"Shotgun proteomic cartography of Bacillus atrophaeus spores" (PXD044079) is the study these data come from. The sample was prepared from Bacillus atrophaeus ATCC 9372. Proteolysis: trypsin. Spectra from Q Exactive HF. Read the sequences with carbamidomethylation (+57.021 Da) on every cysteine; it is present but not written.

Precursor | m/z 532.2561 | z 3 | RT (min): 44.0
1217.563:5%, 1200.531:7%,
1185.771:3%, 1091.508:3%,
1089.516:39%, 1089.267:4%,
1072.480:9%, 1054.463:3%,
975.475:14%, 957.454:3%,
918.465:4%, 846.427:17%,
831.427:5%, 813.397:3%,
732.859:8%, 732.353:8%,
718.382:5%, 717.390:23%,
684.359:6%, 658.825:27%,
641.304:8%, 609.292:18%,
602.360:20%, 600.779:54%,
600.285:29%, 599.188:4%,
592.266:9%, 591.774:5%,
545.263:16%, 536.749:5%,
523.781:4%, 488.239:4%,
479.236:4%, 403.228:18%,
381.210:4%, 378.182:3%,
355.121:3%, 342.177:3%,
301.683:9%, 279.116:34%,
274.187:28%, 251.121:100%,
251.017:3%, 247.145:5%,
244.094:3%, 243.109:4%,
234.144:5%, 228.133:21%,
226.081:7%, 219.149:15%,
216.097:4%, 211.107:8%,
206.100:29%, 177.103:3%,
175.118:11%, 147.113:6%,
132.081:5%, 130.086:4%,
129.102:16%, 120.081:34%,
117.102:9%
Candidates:
1) MFVQNEEDAKEVR, almost certain
Mods: none
Precursor error: +0.5 ppm
Explained intensity: 79%
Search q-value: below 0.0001
Protein: Beta-lactamase (BATR1942_00315, A0ABM5LT42)
Location: 88-100
Organism: Bacillus atrophaeus
Order not fixed by the main ion series: A9-K10
Fragment annotation: 175.118 -> y1 | 274.187 -> y2 | 403.228 -> y3 | 602.360 -> y5 | 301.683 -> y5^2 | 717.390 -> y6 | 846.427 -> y7 | 975.475 -> y8 | 488.239 -> y8^2 | 1089.516 -> y9 | 545.263 -> y9^2 | 1217.563 -> y10 | 609.292 -> y10^2 | 658.825 -> y11^2 | 732.353 -> y12^2 | 279.116 -> b2 | 378.182 -> b3 | 957.454 -> y8-H2O | 479.236 -> y8-H2O^2 | 1072.480 -> y9-NH3 | 536.749 -> y9-NH3^2 | 1200.531 -> y10-NH3 | 600.285 -> y10-H2O^2 | 600.779 -> y10-NH3^2 | 251.121 -> a2 | 216.097 -> int(NE-CO) | 219.149 -> int(FV-CO) | 226.081 -> int(NE-H2O) | 228.133 -> int(VQ) | 243.109 -> int(QN) | 244.094 -> int(NE) | 247.145 -> int(FV) | 342.177 -> int(VQN) | 120.081 -> Imm-F | 732.859 -> y12^2 iso1